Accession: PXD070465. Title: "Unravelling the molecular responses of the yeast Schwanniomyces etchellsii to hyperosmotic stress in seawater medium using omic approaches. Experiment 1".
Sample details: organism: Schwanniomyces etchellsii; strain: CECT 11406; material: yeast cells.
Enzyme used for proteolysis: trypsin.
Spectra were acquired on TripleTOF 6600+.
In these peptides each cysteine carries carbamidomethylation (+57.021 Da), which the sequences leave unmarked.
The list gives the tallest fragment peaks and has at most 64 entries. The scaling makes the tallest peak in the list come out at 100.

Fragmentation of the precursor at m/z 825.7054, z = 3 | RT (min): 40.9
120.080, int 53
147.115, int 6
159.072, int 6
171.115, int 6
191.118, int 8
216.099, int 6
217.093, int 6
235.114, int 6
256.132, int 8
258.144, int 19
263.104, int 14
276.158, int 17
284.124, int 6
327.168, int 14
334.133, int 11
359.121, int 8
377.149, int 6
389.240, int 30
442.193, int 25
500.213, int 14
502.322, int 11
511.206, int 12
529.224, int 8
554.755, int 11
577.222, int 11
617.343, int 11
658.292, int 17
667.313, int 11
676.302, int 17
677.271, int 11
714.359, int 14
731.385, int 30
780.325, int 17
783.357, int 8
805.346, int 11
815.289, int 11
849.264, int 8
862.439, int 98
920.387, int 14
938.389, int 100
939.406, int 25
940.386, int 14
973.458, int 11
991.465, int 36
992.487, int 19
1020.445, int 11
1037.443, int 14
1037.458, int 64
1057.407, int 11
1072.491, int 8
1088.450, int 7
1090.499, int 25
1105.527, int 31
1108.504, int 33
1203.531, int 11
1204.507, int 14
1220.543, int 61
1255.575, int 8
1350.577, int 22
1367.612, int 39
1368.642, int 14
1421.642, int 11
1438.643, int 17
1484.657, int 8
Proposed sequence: TGPADSFFDVAFDNEMNDLIEK
Match probability: 0.99
Modified residues: none | Chemical formula: C109H159N25O39S | Explained intensity: 77% | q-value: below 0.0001 | Precursor neutral mass: 2474.094 Da | Order not shown by the fragments: T1-P3, F8-D9
Peak labels:
m/z 120.080: Imm-F
m/z 147.115: y(1)
m/z 171.115: internal-VA
m/z 256.132: b(3)
m/z 258.144: y(2)-H2O
m/z 263.104: internal-FD
m/z 276.158: y(2)
m/z 284.124: internal-PAD
m/z 327.168: b(4)
m/z 359.121: internal-DNE
m/z 377.149: internal-FDN
m/z 389.240: y(3)
m/z 442.193: b(5)
m/z 502.322: y(4)
m/z 511.206: b(6)-H2O
m/z 529.224: b(6)
m/z 617.343: y(5)
m/z 658.292: b(7)-H2O
m/z 676.302: b(7)
m/z 714.359: y(6)-NH3
m/z 731.385: y(6)
m/z 805.346: b(8)-H2O
m/z 862.439: y(7)
m/z 920.387: b(9)-H2O
m/z 938.389: b(9)
m/z 973.458: y(8)-H2O
m/z 991.465: y(8)
m/z 1037.458: b(10)
m/z 1090.499: b(11)-H2O
m/z 1105.527: y(9)
m/z 1108.504: b(11)
m/z 1203.531: y(10)-NH3
m/z 1220.543: y(10)
m/z 1255.575: b(12)
m/z 1350.577: y(11)-NH3
m/z 1367.612: y(11)
m/z 1421.642: y(12)-NH3
m/z 1438.643: y(12)
m/z 1484.657: b(14)